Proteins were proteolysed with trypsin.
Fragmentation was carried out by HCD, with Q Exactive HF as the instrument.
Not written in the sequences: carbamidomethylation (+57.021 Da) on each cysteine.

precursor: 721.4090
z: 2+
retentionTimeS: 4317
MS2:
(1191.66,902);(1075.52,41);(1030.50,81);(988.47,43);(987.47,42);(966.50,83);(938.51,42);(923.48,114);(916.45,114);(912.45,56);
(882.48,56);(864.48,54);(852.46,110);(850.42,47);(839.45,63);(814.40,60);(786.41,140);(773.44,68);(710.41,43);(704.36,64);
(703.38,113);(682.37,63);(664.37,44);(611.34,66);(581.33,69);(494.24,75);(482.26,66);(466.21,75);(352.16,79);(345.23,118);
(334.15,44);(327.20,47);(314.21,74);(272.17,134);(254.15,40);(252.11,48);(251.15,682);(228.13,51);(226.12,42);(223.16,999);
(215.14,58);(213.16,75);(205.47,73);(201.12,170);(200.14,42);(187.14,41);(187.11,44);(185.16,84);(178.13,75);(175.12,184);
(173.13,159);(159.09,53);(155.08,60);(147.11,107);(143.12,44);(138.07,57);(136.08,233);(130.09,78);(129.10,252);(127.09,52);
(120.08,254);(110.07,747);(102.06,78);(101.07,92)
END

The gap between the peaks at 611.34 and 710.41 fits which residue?
The gap is 99.07, which matches valine (V), residue mass 99.07.

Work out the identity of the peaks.
immonium E: 102.06
immonium H: 110.07
internal PG-CO: 127.09
y1-H2O: 129.10
y1-NH3: 130.09
immonium Y: 136.08
y1: 147.11
internal PG: 155.08
internal VT-CO: 173.13
internal TL-CO: 187.14
internal VT: 201.12
internal TL: 215.14
a2: 223.16
b2: 251.15
internal PGV: 254.15
internal VTL: 314.21
internal PGVVE: 482.26
internal PGVVEV: 581.33
y5: 611.34
y6: 710.41
y7: 839.45
y8: 938.51
y11: 1191.66

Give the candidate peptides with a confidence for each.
{"HIPGVVEVTLSYK": "near certain"}

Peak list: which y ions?
y1, y5, y6, y7, y8 and y11.

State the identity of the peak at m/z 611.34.
Peak at m/z 611.34, assigned y5: the last 5 residues (TLSYK), charge 1+.